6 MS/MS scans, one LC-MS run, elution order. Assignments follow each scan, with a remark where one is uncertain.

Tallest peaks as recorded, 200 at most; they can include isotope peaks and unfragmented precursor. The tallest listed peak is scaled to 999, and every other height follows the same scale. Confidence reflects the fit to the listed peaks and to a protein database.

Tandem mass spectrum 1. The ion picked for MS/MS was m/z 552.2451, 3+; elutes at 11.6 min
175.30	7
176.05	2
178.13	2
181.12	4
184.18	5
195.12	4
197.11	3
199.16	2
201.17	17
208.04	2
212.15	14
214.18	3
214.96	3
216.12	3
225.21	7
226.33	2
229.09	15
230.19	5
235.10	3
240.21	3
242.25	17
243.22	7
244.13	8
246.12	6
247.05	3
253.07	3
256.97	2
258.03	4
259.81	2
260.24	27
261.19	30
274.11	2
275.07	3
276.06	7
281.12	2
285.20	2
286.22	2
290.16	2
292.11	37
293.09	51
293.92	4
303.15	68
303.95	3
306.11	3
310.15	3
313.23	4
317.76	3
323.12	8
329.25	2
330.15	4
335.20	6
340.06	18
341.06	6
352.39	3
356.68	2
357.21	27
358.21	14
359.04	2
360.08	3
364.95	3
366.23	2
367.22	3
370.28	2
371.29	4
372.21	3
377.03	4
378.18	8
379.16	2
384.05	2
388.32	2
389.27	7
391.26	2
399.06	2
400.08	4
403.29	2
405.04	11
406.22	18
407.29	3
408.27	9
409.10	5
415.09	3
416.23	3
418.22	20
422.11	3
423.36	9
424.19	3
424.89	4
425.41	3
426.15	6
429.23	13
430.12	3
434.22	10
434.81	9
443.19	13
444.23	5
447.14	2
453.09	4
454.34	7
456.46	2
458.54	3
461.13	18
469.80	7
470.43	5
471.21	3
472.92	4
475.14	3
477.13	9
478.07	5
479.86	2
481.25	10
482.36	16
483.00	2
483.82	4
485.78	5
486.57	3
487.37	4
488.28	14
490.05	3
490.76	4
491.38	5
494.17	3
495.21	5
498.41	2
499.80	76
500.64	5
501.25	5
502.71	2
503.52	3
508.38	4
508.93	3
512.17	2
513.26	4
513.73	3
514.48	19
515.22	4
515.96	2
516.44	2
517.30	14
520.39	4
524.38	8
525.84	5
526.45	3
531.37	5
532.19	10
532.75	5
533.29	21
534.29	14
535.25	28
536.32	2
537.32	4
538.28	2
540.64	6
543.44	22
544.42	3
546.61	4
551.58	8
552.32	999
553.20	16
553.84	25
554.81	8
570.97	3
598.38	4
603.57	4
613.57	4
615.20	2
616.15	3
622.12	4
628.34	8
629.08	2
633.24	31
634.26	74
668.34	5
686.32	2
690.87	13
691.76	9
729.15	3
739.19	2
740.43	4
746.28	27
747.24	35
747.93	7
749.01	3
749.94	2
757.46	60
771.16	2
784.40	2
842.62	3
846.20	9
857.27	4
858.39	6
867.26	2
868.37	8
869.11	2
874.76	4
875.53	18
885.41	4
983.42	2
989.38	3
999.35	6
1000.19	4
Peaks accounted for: nothing assigned
Candidate: none found

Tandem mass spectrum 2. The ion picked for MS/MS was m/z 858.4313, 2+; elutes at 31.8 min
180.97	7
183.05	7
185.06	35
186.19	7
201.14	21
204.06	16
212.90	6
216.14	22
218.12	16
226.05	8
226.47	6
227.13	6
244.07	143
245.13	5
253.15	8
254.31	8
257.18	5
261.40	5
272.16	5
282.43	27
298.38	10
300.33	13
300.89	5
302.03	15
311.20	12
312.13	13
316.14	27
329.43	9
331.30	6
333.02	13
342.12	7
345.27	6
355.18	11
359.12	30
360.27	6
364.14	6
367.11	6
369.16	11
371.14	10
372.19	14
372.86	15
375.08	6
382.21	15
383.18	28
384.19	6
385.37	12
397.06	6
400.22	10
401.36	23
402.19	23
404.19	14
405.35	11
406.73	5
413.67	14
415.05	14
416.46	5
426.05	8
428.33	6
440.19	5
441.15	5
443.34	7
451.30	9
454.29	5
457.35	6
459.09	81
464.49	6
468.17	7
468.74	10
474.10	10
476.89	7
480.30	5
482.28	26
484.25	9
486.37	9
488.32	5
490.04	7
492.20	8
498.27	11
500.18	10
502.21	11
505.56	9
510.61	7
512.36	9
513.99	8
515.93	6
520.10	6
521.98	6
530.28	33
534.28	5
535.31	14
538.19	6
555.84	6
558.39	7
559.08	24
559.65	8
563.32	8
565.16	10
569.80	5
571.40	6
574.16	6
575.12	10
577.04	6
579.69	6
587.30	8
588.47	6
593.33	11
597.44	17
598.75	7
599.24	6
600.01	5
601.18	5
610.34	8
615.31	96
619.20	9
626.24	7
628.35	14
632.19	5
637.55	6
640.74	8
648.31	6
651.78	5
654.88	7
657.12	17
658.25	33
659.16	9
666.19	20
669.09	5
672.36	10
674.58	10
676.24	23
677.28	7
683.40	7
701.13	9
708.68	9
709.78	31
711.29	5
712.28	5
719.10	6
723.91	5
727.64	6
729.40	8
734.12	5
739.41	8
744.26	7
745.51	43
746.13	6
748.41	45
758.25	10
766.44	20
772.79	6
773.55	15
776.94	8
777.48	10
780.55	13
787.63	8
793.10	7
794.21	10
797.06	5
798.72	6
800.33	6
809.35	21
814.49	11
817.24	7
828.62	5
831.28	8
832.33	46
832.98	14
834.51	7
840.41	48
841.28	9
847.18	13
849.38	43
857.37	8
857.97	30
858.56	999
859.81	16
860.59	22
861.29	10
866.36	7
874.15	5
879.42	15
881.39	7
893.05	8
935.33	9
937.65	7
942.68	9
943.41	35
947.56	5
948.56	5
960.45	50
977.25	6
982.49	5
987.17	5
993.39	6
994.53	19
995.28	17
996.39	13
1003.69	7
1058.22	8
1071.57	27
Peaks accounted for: y2 +GK (204.06) | y4 +PT (402.19) | y5 +G (459.09) | y6 +A (530.28) | y7 +A (601.18) | y8 +G (658.25) | y10 +SS (832.33) | y11 +Q (960.45) | y15^2 (709.78) | y16^2 +L (766.44) | b2 +LA (185.06) | b6 (628.35) | b8-H2O (866.36) | p-H2O^2 (849.38) | y8 13C (659.16)
Candidate: LALSQN[Deamidated]QQSSGAAGPTGK (confidence 75%); else LALSQ[Deamidated]NQQSSGAAGPTGK (confidence 20%)
Too few site-determining ions to place the modification firmly.

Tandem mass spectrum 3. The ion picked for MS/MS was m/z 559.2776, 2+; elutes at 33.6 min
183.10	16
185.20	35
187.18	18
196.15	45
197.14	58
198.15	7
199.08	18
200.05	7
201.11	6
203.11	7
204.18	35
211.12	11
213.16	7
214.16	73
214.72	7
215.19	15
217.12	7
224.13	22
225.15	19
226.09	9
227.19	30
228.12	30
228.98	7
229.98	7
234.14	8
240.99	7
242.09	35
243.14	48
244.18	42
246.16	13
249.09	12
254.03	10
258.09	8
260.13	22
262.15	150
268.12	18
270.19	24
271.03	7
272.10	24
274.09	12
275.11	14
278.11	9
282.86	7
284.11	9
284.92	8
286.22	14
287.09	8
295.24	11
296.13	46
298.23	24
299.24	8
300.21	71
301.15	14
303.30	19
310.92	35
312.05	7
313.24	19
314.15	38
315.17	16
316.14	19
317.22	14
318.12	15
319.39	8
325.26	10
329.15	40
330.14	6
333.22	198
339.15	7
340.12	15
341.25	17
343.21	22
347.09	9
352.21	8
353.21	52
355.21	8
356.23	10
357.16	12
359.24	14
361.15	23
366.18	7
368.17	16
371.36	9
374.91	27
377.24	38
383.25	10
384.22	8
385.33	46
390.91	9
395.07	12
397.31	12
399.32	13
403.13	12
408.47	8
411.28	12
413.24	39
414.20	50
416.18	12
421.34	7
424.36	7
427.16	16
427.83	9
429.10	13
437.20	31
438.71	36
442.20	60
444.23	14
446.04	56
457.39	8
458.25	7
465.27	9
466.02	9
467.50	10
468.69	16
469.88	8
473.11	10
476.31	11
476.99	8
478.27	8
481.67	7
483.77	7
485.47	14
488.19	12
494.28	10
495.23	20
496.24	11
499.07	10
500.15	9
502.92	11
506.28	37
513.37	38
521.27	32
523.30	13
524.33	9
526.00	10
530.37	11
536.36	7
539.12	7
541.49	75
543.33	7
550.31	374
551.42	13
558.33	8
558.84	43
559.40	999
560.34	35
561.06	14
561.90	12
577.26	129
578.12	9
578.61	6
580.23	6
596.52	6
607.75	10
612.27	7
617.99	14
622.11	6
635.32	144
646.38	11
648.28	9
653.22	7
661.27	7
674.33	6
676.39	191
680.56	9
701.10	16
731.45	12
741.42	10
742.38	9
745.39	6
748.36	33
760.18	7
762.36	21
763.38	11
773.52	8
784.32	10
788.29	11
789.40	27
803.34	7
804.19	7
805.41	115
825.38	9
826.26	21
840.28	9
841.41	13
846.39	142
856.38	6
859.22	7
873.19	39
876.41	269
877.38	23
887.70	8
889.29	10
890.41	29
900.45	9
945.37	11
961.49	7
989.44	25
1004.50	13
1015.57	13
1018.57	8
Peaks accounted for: y2 +SR (262.15) | y3 +N[Deamidated] (377.24) | y4 +E (506.28) | y5 +A (577.26) | y6 +V (676.39) | y7 +L (789.40) | y8 +G (846.39) | b3 +GDV (272.10) | b4 +G (329.15) | b5 +L (442.20) | b8 +VAE (741.42) | b6-H2O (523.30) | a5 (414.20) | p-H2O^2 (550.31) | y5 13C (578.12)
Candidate: GDVGLVAEN[Deamidated]SR (confidence 99%)
Bonds covered: 7 of 10

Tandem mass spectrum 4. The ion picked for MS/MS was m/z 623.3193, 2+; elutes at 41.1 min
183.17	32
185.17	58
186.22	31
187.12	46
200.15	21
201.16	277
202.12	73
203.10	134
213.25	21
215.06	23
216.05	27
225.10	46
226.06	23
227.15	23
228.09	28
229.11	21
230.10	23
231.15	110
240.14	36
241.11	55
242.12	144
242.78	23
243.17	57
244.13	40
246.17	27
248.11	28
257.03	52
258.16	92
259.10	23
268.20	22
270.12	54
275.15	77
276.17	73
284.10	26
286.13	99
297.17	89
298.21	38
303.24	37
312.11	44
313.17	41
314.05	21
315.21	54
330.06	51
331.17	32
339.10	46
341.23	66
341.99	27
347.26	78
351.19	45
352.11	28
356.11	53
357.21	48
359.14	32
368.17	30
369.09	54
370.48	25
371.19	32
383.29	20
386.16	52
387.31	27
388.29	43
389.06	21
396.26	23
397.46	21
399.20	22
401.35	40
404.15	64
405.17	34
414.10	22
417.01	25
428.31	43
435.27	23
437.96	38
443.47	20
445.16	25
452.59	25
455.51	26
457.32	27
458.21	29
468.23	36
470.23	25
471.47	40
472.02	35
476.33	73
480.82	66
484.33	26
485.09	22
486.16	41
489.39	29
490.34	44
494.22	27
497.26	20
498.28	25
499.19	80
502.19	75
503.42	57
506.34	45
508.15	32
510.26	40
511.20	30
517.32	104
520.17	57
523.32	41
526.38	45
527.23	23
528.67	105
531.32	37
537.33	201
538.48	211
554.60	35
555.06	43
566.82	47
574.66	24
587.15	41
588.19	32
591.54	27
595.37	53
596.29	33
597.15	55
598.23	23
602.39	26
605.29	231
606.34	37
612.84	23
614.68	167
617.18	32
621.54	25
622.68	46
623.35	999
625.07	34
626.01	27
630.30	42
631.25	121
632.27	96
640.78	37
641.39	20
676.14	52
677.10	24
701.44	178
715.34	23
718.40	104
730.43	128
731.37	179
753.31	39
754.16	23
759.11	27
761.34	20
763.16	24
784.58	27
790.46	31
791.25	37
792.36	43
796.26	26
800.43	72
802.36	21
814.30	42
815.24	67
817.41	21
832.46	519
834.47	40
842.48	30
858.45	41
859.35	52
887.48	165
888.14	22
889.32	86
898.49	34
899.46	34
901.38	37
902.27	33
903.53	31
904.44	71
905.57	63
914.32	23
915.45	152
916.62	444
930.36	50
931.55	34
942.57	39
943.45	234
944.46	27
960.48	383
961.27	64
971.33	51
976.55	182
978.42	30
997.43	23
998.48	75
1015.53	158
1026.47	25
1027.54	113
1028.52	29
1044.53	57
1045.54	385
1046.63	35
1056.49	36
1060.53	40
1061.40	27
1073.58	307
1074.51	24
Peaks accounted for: y2 +QK (275.15) | y3 +L (388.29) | y6 +VEN[Deamidated] (731.37) | y7 +Q (859.35) | y8 +G (916.62) | y9 +E (1045.54) | b2 +SL (201.16) | b3 +E (330.06) | b8 (858.45) | y2-NH3 (258.16) | b2-H2O (183.17) | b3-H2O (312.11) | b4-H2O (369.09) | b5-H2O (497.26) | b5-NH3 (498.28) | p-H2O^2 (614.68) | y9 13C (1046.63)
Candidate: SLEGQVEN[Deamidated]LQK (confidence 65%); else SLEGQ[Deamidated]VENLQK (confidence 30%)
Too few site-determining ions to place the modification firmly.

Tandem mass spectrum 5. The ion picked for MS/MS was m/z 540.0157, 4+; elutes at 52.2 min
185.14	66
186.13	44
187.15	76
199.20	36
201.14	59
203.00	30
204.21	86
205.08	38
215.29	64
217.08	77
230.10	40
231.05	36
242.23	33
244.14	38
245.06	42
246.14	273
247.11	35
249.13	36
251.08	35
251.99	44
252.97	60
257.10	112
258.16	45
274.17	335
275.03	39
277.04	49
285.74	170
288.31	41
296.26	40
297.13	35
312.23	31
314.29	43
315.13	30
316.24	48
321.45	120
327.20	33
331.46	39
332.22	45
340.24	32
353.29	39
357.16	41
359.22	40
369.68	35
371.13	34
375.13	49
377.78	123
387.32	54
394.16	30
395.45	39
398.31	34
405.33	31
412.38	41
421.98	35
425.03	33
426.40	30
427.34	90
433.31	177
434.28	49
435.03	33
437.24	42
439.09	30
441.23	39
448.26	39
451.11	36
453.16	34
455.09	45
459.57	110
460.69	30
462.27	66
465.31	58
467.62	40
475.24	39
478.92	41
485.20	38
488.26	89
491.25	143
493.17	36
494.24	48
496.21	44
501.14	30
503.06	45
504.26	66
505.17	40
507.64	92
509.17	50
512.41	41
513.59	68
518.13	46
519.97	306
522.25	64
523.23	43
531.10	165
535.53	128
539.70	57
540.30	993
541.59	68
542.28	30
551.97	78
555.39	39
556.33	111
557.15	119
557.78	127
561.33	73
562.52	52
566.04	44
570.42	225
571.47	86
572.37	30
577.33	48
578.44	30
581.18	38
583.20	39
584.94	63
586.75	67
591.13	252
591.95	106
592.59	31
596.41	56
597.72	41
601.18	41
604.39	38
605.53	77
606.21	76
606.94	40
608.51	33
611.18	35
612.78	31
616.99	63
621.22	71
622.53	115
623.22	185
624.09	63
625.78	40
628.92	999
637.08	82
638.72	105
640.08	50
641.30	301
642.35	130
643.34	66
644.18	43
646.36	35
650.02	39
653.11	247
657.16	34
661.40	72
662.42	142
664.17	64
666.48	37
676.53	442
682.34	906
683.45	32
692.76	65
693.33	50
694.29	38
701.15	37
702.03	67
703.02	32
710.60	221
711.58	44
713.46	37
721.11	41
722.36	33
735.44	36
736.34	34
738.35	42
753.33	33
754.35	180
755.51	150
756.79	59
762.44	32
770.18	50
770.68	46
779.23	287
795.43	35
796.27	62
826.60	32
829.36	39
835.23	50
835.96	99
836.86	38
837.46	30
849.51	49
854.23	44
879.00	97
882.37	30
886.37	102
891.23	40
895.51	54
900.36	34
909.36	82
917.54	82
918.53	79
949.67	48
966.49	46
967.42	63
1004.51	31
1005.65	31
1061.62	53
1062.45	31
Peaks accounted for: y2 +GK (204.21) | y3 +Q (332.22) | y4 +T (433.31) | y5 +H (570.42) | y5^2 (285.74) | y6 +A (641.30) | y6^2 (321.45) | y7 +L (754.35) | y7^2 (377.78) | y8 +Y (917.54) | y8^2 (459.57) | y10 +GS (1061.62) | y12^2 +NE (653.11) | y13^2 +N[Deamidated] (710.60) | y14^2 +H (779.23) | y14^3 (519.97) | y16^2 +TL (886.37) | y16^3 (591.13) | y17^3 +L (628.92) | y18^3 +C[Carbamidomethyl] (682.34) | b2 +LC[Carbamidomethyl] (274.17) | b3 +L (387.32) | b4 +T (488.26) | b7^2 +LHN[Deamidated] (427.34) | a2 (246.14) | y4 13C (434.28) | y5 13C (571.47) | y6 13C (642.35) | y10 13C (1062.45)
Candidate: LC[Carbamidomethyl]LTLHN[Deamidated]NEGSYLAHTQGK (confidence 70%); else LC[Carbamidomethyl]LTLHNN[Deamidated]EGSYLAHTQGK (confidence 25%)
Too few site-determining ions to place the modification firmly.

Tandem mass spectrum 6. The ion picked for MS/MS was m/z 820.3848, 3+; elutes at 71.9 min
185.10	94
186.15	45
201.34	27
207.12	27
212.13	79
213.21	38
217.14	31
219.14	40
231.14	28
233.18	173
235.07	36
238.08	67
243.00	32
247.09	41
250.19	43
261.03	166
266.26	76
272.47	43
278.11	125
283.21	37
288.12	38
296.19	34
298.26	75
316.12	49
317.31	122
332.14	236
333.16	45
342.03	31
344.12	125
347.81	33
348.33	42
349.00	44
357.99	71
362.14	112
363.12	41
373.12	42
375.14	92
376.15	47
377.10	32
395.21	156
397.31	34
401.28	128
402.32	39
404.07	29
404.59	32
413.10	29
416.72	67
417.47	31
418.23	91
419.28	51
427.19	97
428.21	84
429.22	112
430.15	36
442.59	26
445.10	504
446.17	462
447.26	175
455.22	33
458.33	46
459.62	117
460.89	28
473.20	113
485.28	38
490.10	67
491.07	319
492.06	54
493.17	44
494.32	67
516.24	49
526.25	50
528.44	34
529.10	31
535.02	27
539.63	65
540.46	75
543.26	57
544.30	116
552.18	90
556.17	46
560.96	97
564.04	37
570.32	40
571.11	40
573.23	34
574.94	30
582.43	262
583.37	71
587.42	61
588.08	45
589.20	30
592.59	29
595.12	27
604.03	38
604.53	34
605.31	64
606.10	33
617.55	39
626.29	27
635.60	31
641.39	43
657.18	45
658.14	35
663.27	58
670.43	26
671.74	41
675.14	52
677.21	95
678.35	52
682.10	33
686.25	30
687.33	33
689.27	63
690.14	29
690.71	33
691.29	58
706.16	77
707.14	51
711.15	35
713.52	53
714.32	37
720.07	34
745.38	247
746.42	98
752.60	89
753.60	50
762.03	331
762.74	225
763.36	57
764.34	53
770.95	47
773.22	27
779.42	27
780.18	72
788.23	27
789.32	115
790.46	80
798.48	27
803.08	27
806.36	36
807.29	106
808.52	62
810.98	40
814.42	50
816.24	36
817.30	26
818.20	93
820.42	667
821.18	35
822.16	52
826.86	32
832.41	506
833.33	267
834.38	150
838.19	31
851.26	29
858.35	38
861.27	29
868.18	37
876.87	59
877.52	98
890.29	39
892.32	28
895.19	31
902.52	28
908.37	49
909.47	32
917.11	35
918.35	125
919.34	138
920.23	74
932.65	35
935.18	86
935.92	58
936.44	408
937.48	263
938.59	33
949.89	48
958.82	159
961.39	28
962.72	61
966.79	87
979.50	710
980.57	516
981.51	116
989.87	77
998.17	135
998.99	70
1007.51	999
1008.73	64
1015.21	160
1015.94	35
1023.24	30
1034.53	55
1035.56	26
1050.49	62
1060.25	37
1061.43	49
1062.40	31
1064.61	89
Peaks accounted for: y3 +GLK (317.31) | y4 +Q (445.10) | y5 +H (582.43) | y6 +Y (745.38) | y7 +S (832.41) | y8 +F (979.50) | y13^2 (762.03) | b3 +PAY (332.14) | b5 +NP (543.26) | b7 +YT (807.29) | b8 +E (936.44) | b10^2 +PS (560.96) | b7-H2O (789.32) | b8-H2O (918.35) | b8-NH3 (919.34) | a4 (418.23) | y5 13C (583.37) | y6 13C (746.42) | y7 13C (833.33) | b8-NH3 13C (920.23) | b8 13C (937.48) | y8 13C (980.57)
Candidate: PAYNPYTEPSMEVFSYHQGLK via the M+1 peak (confidence 90%)
Bonds covered: 11 of 20

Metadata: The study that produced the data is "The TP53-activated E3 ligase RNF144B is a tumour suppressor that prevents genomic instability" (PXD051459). Organism of origin: Mus musculus. The sample: material: oncogene-expressing (E1A, HRas G12V) mouse embryonic fibroblasts; genotype: Rnf144b knockdown (shRNA); medium: DMEM with 10% FBS. Digestion of the proteins employed trypsin. Instrument = Orbitrap Eclipse; fragmentation = HCD. Fragment masses are of low resolution, good to about 0.5 m/z.